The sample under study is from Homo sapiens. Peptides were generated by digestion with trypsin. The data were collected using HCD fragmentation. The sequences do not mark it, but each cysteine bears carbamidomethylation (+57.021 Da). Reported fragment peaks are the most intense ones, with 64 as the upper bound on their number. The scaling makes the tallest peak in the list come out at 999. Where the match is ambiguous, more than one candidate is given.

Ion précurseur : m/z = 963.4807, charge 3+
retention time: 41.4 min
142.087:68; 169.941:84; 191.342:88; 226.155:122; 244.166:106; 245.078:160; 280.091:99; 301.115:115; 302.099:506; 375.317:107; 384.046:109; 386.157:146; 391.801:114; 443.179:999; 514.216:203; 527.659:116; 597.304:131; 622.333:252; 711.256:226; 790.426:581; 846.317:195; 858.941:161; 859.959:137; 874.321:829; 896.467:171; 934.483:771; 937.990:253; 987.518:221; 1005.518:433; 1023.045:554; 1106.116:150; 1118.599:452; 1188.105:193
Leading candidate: (ac)-VDEGAGDSAAVASGGAQTLALAGSPAPSGHPK (90%)
Modifications: acetylation on the N-terminus | Elemental formula: C121H194N36O46 | Mass error: +8.8 ppm | Intensity explained: 69% | Cleavages seen: 13 of 31 | Protein: Opioid growth factor receptor (OGFR, Q9NZT2) | Position in protein: 461-492 | Order not fixed by the main ion series: D2-E3, G6-A9, A12-A20, G23-S24, P25-A26, P27-H30, P31-K32
Peak annotations: 244.166 is y2; 622.333 is y6; 790.426 is y8; 934.483 is y10; 1005.518 is y11; 1118.599 is y12; 937.990 is y21 2+; 987.518 is y22 2+; 1023.045 is y23 2+; 1188.105 is y27 2+; 142.087 is b1; 386.157 is b3; 443.179 is b4; 514.216 is b5; 226.155 is y2-H2O; 245.078 is internal DE; 301.115 is internal GAGD; 302.099 is internal DEG